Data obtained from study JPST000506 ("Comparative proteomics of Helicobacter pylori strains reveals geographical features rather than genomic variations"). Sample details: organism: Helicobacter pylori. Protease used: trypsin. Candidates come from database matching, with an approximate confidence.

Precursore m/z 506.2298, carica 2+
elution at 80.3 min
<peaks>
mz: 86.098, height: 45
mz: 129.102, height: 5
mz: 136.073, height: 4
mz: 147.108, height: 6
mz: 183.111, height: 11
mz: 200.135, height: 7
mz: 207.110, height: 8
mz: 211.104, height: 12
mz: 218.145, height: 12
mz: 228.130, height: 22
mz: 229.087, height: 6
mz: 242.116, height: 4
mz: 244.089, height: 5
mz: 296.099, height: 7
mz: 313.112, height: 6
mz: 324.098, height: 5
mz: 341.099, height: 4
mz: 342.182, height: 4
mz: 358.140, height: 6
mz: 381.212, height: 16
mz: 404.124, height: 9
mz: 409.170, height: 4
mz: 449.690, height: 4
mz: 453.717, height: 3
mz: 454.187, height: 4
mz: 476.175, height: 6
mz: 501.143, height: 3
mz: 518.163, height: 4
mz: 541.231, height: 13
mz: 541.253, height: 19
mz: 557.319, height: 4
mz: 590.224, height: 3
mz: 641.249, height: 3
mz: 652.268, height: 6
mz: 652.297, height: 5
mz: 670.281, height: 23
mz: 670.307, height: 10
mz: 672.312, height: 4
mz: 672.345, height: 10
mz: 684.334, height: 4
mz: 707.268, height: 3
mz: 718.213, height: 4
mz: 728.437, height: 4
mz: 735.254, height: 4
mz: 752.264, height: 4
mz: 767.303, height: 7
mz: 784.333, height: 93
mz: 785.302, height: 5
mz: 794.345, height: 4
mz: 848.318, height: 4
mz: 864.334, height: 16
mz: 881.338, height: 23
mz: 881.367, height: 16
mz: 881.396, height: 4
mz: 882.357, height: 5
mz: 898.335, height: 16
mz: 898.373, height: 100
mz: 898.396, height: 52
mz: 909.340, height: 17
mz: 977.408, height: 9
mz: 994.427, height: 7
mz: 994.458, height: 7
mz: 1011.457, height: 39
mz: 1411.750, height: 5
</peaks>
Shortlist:
1. INNEC[+57.0215]YAK | 99%
Matched intensity: 57%
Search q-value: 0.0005
Precursor neutral mass: 1010.445 Da
Residues the ladder does not order: Y6-K8
Peaks accounted for:
<peaks>
mz: 86.098, height: 45, ion: imm(L/I)
mz: 129.102, height: 5, ion: y1-H2O
mz: 136.073, height: 4, ion: imm(Y)
mz: 147.108, height: 6, ion: unknown
mz: 183.111, height: 11, ion: unknown
mz: 200.135, height: 7, ion: unknown
mz: 207.110, height: 8, ion: unknown
mz: 211.104, height: 12, ion: b2-NH3
mz: 218.145, height: 12, ion: unknown
mz: 228.130, height: 22, ion: b2
mz: 229.087, height: 6, ion: unknown
mz: 242.116, height: 4, ion: unknown
mz: 244.089, height: 5, ion: unknown
mz: 296.099, height: 7, ion: unknown
mz: 313.112, height: 6, ion: unknown
mz: 324.098, height: 5, ion: unknown
mz: 341.099, height: 4, ion: unknown
mz: 342.182, height: 4, ion: b3
mz: 358.140, height: 6, ion: unknown
mz: 381.212, height: 16, ion: y3
mz: 404.124, height: 9, ion: int. NEC[+57.0215]
mz: 409.170, height: 4, ion: unknown
mz: 449.690, height: 4, ion: y7^2
mz: 453.717, height: 3, ion: unknown
mz: 454.187, height: 4, ion: b4-NH3
mz: 476.175, height: 6, ion: unknown
mz: 501.143, height: 3, ion: unknown
mz: 518.163, height: 4, ion: int. NNEC[+57.0215]
mz: 541.231, height: 13, ion: unknown
mz: 541.253, height: 19, ion: y4
mz: 557.319, height: 4, ion: unknown
mz: 590.224, height: 3, ion: unknown
mz: 641.249, height: 3, ion: unknown
mz: 652.268, height: 6, ion: y5-H2O
mz: 652.297, height: 5, ion: unknown
mz: 670.281, height: 23, ion: y5
mz: 670.307, height: 10, ion: unknown
mz: 672.312, height: 4, ion: unknown
mz: 672.345, height: 10, ion: unknown
mz: 684.334, height: 4, ion: unknown
mz: 707.268, height: 3, ion: unknown
mz: 718.213, height: 4, ion: unknown
mz: 728.437, height: 4, ion: unknown
mz: 735.254, height: 4, ion: unknown
mz: 752.264, height: 4, ion: unknown
mz: 767.303, height: 7, ion: y6-NH3
mz: 784.333, height: 93, ion: y6
mz: 785.302, height: 5, ion: unknown
mz: 794.345, height: 4, ion: unknown
mz: 848.318, height: 4, ion: b7-NH3
mz: 864.334, height: 16, ion: unknown
mz: 881.338, height: 23, ion: y7-NH3
mz: 881.367, height: 16, ion: unknown
mz: 881.396, height: 4, ion: unknown
mz: 882.357, height: 5, ion: unknown
mz: 898.335, height: 16, ion: unknown
mz: 898.373, height: 100, ion: y7
mz: 898.396, height: 52, ion: unknown
mz: 909.340, height: 17, ion: unknown
mz: 977.408, height: 9, ion: unknown
mz: 994.427, height: 7, ion: unknown
mz: 994.458, height: 7, ion: unknown
mz: 1011.457, height: 39, ion: parent
mz: 1411.750, height: 5, ion: unknown
</peaks>